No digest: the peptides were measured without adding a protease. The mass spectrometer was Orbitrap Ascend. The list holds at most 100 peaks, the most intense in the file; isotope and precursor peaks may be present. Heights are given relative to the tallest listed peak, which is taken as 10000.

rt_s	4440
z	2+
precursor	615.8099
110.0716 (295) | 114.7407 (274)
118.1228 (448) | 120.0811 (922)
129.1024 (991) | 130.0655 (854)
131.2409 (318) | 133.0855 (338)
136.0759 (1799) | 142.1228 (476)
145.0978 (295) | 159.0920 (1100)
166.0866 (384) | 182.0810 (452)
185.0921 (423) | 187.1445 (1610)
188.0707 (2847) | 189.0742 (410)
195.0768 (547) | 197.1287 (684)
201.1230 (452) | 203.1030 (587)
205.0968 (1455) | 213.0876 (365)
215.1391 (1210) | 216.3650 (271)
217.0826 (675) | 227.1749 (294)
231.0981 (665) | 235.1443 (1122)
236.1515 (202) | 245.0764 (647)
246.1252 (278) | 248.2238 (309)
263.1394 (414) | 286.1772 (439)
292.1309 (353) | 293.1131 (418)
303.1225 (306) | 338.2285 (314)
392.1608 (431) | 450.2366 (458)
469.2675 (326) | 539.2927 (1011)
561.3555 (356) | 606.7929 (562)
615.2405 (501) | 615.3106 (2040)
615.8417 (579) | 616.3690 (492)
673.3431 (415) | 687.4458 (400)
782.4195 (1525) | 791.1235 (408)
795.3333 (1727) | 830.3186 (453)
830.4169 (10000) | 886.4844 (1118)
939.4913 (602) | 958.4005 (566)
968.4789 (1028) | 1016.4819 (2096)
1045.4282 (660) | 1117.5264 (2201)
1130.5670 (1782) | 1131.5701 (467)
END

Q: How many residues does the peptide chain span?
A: Its length is 11 residues.

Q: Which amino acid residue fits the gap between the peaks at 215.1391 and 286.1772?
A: The distance between the peaks is 71.0381, which fits the residue mass of alanine (A), 71.0371.

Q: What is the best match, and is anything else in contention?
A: {"ITADPRGIDSW": 0.99}

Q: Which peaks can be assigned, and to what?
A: imm(W) 159.0920 | internal DP-CO 185.0921 | a(2) 187.1445 | b(2)-H2O 197.1287 | y(1) 205.0968 | internal DP 213.0876 | b(2) 215.1391 | b(3) 286.1772 | y(2) 292.1309 | internal PRGID 539.2927 | y(7) 830.4169 | b(9) 939.4913 | y(9) 1016.4819 | y(10) 1117.5264